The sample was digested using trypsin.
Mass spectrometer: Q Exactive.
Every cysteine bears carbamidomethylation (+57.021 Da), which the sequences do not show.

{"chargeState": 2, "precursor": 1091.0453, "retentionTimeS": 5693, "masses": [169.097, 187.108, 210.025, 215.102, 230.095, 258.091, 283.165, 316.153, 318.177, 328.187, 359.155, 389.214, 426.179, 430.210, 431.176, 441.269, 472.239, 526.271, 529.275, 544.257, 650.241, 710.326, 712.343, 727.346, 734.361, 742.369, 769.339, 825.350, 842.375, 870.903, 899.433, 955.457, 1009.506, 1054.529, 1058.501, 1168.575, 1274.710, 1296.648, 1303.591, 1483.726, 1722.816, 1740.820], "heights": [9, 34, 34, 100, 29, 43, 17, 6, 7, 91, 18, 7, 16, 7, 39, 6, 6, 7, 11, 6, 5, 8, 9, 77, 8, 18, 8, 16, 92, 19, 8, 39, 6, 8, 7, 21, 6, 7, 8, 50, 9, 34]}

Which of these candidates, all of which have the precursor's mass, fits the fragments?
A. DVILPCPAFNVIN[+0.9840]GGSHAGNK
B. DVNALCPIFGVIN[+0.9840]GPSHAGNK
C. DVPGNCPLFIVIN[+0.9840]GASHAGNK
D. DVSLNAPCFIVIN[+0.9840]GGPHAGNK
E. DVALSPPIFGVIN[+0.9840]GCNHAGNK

Chosen: A (DVILPCPAFNVIN[+0.9840]GGSHAGNK).

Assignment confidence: confident
Fragment assignments: y3 at 318.177, y4 at 389.214, y5 at 526.271, y8 at 727.346, y9 at 842.375, y10 at 955.457, y11 at 1054.529, y12 at 1168.575, y15 at 1483.726, y15^2 at 742.369, y17 at 1740.820, y17^2 at 870.903, b2 at 215.102, b3 at 328.187, b4 at 441.269, y8-NH3 at 710.326, y9-NH3 at 825.350, y17-H2O at 1722.816, a2 at 187.108, int. PA at 169.097, int. PC-CO at 230.095, int. PC at 258.091, int. PCPA at 426.179, int. PAFN at 430.210, int. PAFNV at 529.275